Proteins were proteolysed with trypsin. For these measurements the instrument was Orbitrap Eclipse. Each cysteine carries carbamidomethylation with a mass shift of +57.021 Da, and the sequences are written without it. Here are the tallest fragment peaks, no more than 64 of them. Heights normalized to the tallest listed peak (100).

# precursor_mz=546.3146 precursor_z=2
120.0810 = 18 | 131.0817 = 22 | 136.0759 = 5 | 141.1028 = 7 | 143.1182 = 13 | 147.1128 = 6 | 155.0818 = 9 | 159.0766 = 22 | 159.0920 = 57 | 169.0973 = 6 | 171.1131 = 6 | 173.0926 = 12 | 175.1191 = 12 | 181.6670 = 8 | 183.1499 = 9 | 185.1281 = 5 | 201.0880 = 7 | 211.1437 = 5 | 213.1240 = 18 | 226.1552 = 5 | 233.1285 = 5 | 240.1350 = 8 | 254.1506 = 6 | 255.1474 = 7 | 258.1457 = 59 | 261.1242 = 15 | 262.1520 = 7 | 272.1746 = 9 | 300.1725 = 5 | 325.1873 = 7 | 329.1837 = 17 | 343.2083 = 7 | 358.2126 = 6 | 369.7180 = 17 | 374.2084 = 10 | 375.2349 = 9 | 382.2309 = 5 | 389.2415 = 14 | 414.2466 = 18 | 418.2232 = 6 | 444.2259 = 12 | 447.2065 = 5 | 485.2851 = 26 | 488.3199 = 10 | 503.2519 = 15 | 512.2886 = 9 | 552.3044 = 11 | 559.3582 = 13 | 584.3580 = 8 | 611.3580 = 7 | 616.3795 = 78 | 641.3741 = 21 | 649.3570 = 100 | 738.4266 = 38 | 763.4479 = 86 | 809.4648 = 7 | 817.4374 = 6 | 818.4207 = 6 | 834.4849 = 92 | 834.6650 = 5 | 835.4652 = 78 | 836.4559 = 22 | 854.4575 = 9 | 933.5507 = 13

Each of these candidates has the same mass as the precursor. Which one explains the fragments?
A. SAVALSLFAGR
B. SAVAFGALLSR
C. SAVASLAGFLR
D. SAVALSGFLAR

The answer is B, SAVAFGALLSR. Looking at matched b and y ions, we get 8 for A, 13 for B, 8 for C and 8 for D.

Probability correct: 0.99
Explained peaks:
120.0810 Imm-F
131.0817 a2
143.1182 internal AV-CO
159.0766 b2
171.1131 internal AV
175.1191 y1
185.1281 internal AL
240.1350 b3-H2O
258.1457 b3
262.1520 y2
329.1837 b4
358.2126 y3-NH3
375.2349 y3
382.2309 y7++
488.3199 y4
559.3582 y5
616.3795 y6
763.4479 y7
834.4849 y8
933.5507 y9
Probable co-eluting peptide: SGLWPYLEK/2 at m/z 546.79, with y1 147.1128, y3 389.2415, b4 444.2259, y4 552.3044, y5 649.3570